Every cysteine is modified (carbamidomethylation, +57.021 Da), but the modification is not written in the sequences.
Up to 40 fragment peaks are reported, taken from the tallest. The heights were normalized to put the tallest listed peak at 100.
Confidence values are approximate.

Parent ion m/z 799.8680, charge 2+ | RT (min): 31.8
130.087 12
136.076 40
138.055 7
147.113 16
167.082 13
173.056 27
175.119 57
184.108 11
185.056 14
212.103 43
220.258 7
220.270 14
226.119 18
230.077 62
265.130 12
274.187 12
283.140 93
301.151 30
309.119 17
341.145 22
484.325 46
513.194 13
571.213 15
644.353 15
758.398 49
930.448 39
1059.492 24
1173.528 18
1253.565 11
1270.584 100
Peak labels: 173.056 is b2; 175.119 is y1; 184.108 is int(PN-CO); 212.103 is int(PN); 230.077 is b3; 274.187 is y2; 341.145 is int(PNE); 484.325 is y4; 513.194 is int(PNEGD); 644.353 is y5; 758.398 is y6; 930.448 is y8; 1059.492 is y9; 1173.528 is y10; 1253.565 is y11-NH3; 1270.584 is y11
Sequence: GDGVPNEGDNCPLVR (0.99)
Chemical formula: C64H103N21O25S
Monoisotopic mass: 1597.7155 Da
Matched intensity: 64%
Backbone bonds with an ion: 11 of 14
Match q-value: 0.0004
Precursor neutral mass: 1597.721 Da
Order taken from the database: G1-D2, G8-D9, P12-L13

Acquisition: This sample is of Equus caballus origin. Experimental condition: material: synovial fluid; health: osteoarthritis; extract: ProteoMiner low-abundance protein enrichment, on-bead tryptic digest. Digested with trypsin. What were the spectra measured on? Q Exactive.